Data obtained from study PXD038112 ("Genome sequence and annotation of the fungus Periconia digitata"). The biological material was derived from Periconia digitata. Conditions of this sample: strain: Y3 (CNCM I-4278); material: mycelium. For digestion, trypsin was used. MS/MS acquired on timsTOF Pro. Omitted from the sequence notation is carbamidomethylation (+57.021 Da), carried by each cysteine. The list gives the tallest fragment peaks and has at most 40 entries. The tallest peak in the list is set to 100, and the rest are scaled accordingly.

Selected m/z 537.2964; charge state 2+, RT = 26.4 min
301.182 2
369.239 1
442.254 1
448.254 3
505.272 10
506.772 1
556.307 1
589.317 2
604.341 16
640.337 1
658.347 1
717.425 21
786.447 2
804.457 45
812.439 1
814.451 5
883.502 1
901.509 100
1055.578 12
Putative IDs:
  ATPSLVGFGPK, 99%
Modified residues: none | Molecular formula: C50H80N12O14 | Theoretical neutral mass: 1072.5917 Da | Bond coverage: 7 of 10 | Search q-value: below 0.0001 | Organism: Periconia digitata | Measured neutral mass: 1072.578 Da | Order taken from the database: A1-T2, G9-K11
Ions assigned: y3 at 301.182; y4 at 448.254; y5 at 505.272; y6 at 604.341; y7 at 717.425; y8 at 804.457; y9 at 901.509; y8-H2O at 786.447; y9-H2O at 883.502; y9-H2O^2 at 442.254